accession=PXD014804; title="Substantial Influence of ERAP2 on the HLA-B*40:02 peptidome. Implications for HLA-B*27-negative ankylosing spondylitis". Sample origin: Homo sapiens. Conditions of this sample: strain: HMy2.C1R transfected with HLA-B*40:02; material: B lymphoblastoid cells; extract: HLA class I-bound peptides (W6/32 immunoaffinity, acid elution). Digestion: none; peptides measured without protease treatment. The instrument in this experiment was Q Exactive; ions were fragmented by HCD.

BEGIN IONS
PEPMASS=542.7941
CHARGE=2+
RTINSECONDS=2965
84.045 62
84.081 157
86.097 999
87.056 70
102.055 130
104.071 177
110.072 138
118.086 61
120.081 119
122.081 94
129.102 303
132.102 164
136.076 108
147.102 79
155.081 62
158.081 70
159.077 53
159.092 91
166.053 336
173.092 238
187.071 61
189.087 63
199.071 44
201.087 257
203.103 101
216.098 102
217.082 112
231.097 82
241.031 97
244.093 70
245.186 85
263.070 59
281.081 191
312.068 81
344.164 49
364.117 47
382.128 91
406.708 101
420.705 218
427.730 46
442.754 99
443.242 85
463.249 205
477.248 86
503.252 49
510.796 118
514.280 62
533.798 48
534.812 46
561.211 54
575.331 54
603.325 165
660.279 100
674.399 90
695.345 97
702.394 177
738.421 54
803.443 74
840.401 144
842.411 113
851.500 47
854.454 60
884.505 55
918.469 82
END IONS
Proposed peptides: {"AENKLM(ox)HIL": 0.90}
PTMs: oxidation on M6 | Calculated monoisotopic mass: 1083.5747 Da | Precursor error: -0.9 ppm | Matched intensity: 40% | Bonds covered: 3 of 8 | Taxon: Homo sapiens | Precursor neutral mass: 1083.574 Da
Peak labels:
- 84.05: imm E-H2O
- 84.08: imm K-NH3
- 86.10: imm L/I
- 87.06: imm N
- 102.06: imm E
- 110.07: imm H
- 132.10: y1+
- 173.09: a2+
- 201.09: b2+
- 245.19: y2+
- 420.71: b7++
- 442.75: y7++
- 477.25: b8++
- 510.80: p-CH4SO++
- 840.40: b7+
- 884.51: y7+
Likely also present: REFAVVTDM(ox) (2+), giving y1+ 166.05, y2+ 281.08, y3+ 382.13, b5+ 603.33, b6+ 702.39, b7+ 803.44, b8+ 918.47